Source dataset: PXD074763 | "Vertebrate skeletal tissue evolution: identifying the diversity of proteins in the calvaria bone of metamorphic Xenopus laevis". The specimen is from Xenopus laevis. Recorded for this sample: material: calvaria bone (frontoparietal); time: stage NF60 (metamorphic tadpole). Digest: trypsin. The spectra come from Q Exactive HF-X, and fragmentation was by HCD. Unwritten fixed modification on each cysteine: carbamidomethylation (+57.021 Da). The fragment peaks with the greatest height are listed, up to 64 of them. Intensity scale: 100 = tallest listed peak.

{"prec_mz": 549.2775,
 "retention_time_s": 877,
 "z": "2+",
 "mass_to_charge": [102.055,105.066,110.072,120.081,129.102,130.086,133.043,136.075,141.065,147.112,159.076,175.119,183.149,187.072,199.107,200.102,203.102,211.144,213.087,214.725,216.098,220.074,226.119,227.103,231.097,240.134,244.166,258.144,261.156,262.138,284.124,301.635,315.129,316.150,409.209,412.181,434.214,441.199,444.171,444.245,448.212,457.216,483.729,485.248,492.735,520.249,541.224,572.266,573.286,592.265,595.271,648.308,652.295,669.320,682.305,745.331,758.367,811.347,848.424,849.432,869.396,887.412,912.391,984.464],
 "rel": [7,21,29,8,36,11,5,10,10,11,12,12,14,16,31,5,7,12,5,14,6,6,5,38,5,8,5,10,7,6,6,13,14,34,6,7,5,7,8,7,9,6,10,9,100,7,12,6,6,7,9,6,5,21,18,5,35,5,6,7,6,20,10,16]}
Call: IPEGQEKPEA (confidence 99%)
PTMs: none
Calculated mass: 1096.5401 Da
Error: +0.4 ppm
Matched intensity: 41%
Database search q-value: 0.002
Observed mass: 1096.540 Da
Assignments:
y9²⁺	492.735
y7	758.367
y3	316.150
int. PEGQEK	669.320
y8	887.412
y9	984.464
a2	183.149
int. EGQ	315.129
b2	211.144
int. PEGQE	541.224
y9-H2O²⁺	483.729
int. EGQE	444.171
y4	444.245
int. PEGQ	412.181
Imm-E	102.055
y8-H2O	869.396
int. PEG	284.124
y5	573.286